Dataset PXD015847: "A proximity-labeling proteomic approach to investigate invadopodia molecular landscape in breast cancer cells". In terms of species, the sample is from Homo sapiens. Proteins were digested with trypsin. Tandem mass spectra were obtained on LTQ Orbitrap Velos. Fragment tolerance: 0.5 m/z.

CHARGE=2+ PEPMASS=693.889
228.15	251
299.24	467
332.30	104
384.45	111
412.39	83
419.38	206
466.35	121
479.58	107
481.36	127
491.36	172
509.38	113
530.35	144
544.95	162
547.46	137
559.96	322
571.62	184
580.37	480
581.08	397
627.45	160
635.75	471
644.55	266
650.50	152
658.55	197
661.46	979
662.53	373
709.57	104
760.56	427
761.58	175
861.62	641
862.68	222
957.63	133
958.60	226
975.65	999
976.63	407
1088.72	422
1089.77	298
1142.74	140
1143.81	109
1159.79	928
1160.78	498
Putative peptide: VQALNTVNQSK[Carbamidomethyl]K
Reliability: 70%
Lower-ranked matches: VQALNTVNQSKK[Carbamidomethyl] 5%
Fragment assignments, assuming the first:
ion	m/z
b2	228.15
b3	299.24
y2	332.30
a4	384.45
b4	412.39
y3	419.38
y8-18(2+)	479.58
b5-17	509.38
y4-17	530.35
y9(2+)	544.95
y4	547.46
y10-18(2+)	571.62
y10(2+)	580.37
b6	627.45
y11(2+)	644.55
y5	661.46
y5 isotope	662.53
b7-17	709.57
y6	760.56
y6 isotope	761.58
y7	861.62
y7 isotope	862.68
y8-18	957.63
y8-17	958.60
y8	975.65
y8 isotope	976.63
y9	1088.72
y9 isotope	1089.77
y10-17	1142.74
y10-17 isotope	1143.81
y10	1159.79
y10 isotope	1160.78